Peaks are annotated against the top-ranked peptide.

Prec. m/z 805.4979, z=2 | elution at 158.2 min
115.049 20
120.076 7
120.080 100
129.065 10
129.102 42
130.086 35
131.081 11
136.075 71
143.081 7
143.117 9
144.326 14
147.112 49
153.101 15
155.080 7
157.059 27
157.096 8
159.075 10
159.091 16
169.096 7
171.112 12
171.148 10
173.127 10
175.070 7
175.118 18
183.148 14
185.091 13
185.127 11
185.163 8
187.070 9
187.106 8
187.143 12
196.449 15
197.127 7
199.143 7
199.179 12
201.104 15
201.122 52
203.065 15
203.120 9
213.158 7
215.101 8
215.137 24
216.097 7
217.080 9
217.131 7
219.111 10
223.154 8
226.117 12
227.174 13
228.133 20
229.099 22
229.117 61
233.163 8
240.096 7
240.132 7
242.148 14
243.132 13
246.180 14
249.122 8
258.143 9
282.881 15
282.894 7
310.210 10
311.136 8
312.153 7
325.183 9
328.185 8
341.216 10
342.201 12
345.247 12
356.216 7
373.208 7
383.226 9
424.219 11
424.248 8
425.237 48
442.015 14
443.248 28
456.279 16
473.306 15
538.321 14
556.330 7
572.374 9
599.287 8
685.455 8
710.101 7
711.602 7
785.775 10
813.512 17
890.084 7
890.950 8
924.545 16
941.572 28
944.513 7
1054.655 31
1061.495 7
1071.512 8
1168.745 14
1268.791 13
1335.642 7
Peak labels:
- y(1), 147.112
- y(2), 246.180
- y(3), 345.247
- y(4), 473.306
- y(5), 572.374
- y(6), 685.455
- y(7), 813.512
- y(8), 941.572
- y(9), 1054.655
- y(11), 1268.791
- b(2), 229.117
- b(3), 342.201
- b(4), 443.248
- b(5), 556.330
- y(1)-18, 129.102
- y(1)-17, 130.086
- y(4)-17, 456.279
- y(8)-17, 924.545
- b(4)-18, 425.237
- b(5)-18, 538.321
- a(2), 201.122
- int QLV, 341.216
Possible sequences:
1. DLLTLLQQLVQVVK [99%]
Modified residues: none; Elemental formula: C74H132N18O21; Theoretical neutral mass: 1608.9814 Da; Explained intensity: 36%; Species: Sparus aurata; Measured neutral mass: 1608.981 Da; Stretches of unproven order: D1-L2

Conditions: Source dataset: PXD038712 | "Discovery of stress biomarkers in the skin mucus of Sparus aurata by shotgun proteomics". In terms of species, the sample is from Sparus aurata. Recorded for this sample: material: skin mucus; treatment: hypoxia. The peptides come from proteins digested with trypsin. Data were collected on Q Exactive.